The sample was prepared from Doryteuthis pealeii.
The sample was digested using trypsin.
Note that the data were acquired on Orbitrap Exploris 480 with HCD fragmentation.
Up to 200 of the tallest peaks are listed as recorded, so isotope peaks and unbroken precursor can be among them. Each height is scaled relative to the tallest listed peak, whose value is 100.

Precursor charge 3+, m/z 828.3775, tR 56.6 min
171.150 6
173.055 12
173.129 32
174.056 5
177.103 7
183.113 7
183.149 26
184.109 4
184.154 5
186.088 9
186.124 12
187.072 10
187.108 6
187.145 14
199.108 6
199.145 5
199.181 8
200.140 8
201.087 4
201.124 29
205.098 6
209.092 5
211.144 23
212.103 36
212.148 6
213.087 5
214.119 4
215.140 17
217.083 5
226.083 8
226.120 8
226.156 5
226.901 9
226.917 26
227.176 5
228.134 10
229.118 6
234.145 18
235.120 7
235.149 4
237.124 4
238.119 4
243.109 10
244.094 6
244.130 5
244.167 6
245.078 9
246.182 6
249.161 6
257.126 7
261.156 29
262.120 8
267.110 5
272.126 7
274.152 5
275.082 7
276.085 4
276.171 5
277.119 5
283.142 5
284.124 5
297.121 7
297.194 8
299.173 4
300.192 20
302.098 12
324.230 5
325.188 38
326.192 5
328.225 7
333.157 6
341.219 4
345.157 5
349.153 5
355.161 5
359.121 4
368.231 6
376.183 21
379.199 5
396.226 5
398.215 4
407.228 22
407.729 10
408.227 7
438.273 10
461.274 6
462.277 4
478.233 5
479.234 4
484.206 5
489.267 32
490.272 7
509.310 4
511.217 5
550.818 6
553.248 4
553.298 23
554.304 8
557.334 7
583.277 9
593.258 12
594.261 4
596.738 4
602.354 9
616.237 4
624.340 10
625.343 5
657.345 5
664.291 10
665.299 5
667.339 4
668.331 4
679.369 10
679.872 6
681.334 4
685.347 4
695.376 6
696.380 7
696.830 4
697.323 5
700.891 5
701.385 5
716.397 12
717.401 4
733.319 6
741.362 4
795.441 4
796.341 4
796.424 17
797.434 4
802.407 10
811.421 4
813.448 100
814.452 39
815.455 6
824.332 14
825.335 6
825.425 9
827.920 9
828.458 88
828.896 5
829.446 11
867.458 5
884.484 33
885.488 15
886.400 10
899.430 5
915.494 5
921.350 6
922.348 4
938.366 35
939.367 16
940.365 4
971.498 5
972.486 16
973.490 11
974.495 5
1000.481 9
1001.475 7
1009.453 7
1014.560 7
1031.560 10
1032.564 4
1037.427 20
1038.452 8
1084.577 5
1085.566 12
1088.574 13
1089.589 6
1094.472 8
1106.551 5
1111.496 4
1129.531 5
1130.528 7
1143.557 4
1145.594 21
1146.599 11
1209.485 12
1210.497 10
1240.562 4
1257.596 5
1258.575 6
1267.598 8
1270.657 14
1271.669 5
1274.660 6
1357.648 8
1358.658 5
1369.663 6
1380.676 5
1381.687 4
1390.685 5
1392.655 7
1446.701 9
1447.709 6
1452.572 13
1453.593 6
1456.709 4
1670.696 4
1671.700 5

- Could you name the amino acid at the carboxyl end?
  Lysine (K).

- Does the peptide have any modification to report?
  Yes. Modification entry: deamidation on Q4 and carbamidomethylation on C7.

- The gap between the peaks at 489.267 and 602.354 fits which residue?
  That is a gap of 113.087, so it matches leucine or isoleucine (L/I) (residue mass 113.084).

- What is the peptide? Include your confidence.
  KYGQ[Deamidated]DAC[Carbamidomethyl]NVGDEGGFAPNILDNK - probable

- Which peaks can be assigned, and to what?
  226.083  int. EGG-18
244.094  int. EGG
244.130  y2-17
261.156  y2
262.120  int. GGF
272.126  int. VGD
274.152  b2-18
283.142  int. APN
302.098  int. GQ[Deamidated]D
325.188  int. PNI
326.192  int. PNI M+1
333.157  int. GGFA
341.219  int. NIL
359.121  int. GDEG
376.183  y3
396.226  int. APNI
398.215  y7-18^2
407.228  y7^2
407.729  y7^2 M+1
408.227  y7^2 M+2
438.273  int. PNIL
478.233  b4
489.267  y4
490.272  y4 M+1
553.298  int. PNILD
554.304  int. PNILD M+1
593.258  b5
594.261  b5 M+1
596.738  b11-17^2
602.354  y5
664.291  b6
665.299  b6 M+1
667.339  int. PNILDN
716.397  y6
717.401  y6 M+1
795.441  y7-18
796.424  y7-17
797.434  y7-17 M+1
813.448  y7
814.452  y7 M+1
815.455  y7 M+2
824.332  b7
825.335  b7 M+1
867.458  y8-17
884.484  y8
885.488  y8 M+1
921.350  b8-17
922.348  b8-17 M+1
938.366  b8
939.367  b8 M+1
940.365  b8 M+2
1031.560  y9
1032.564  y9 M+1
1037.427  b9
1088.574  y10
1094.472  b10
1145.594  y11
1146.599  y11 M+1
1209.485  b11
1210.497  b11 M+1
1257.596  y12-17
1274.660  y12
1446.701  y14
1447.709  y14 M+1
1452.572  b14
1670.696  b16
1671.700  b16 M+1